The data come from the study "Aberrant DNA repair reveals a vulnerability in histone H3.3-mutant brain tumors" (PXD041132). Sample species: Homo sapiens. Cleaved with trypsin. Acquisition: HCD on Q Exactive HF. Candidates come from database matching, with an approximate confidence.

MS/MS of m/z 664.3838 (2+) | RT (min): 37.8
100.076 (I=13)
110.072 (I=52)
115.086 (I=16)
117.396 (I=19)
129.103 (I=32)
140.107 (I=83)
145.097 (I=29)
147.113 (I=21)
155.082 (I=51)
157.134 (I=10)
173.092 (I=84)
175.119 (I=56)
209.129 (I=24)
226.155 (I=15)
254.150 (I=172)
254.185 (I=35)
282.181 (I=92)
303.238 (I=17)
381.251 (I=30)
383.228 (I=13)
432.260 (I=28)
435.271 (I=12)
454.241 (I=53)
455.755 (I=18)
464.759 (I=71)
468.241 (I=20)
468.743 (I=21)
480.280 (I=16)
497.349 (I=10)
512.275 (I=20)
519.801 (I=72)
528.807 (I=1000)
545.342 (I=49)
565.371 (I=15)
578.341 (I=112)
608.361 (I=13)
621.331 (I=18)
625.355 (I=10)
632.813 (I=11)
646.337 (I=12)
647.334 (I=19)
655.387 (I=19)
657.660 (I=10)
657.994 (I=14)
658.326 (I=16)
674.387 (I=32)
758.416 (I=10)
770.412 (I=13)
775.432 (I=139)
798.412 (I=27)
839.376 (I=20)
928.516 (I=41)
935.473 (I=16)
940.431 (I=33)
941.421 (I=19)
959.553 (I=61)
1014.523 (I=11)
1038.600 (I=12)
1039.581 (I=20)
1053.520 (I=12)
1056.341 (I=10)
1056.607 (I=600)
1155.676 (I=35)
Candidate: ATVPK[Propionyl]TEIREK
Certainty: 0.90
Theoretical neutral mass: 1326.7507 Da; Precursor mass error: +1.8 ppm; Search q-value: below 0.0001; Precursor neutral mass: 1326.753 Da
Fragment ions:
100.076 (I=13) = ?
110.072 (I=52) = ?
115.086 (I=16) = ?
117.396 (I=19) = ?
129.103 (I=32) = y1-H2O+
140.107 (I=83) = ?
145.097 (I=29) = a2+
147.113 (I=21) = y1+
155.082 (I=51) = b2-H2O+
157.134 (I=10) = ?
173.092 (I=84) = b2+
175.119 (I=56) = ?
209.129 (I=24) = ?
226.155 (I=15) = ?
254.150 (I=172) = b3-H2O+
254.185 (I=35) = int PK[Propionyl]-CO
282.181 (I=92) = int PK[Propionyl]
303.238 (I=17) = ?
381.251 (I=30) = int VPK[Propionyl]
383.228 (I=13) = int PK[Propionyl]T
432.260 (I=28) = y3+
435.271 (I=12) = ?
454.241 (I=53) = ?
455.755 (I=18) = ?
464.759 (I=71) = ?
468.241 (I=20) = ?
468.743 (I=21) = ?
480.280 (I=16) = y7++
497.349 (I=10) = ?
512.275 (I=20) = int PK[Propionyl]TE
519.801 (I=72) = y8-H2O++
528.807 (I=1000) = y8++
545.342 (I=49) = y4+
565.371 (I=15) = ?
578.341 (I=112) = y9++
608.361 (I=13) = ?
621.331 (I=18) = ?
625.355 (I=10) = int PK[Propionyl]TEI
632.813 (I=11) = ?
646.337 (I=12) = ?
647.334 (I=19) = ?
655.387 (I=19) = ?
657.660 (I=10) = ?
657.994 (I=14) = ?
658.326 (I=16) = ?
674.387 (I=32) = y5+
758.416 (I=10) = ?
770.412 (I=13) = ?
775.432 (I=139) = y6+
798.412 (I=27) = ?
839.376 (I=20) = ?
928.516 (I=41) = ?
935.473 (I=16) = ?
940.431 (I=33) = ?
941.421 (I=19) = ?
959.553 (I=61) = y7+
1014.523 (I=11) = ?
1038.600 (I=12) = y8-H2O+
1039.581 (I=20) = y8-NH3+
1053.520 (I=12) = ?
1056.341 (I=10) = ?
1056.607 (I=600) = y8+
1155.676 (I=35) = y9+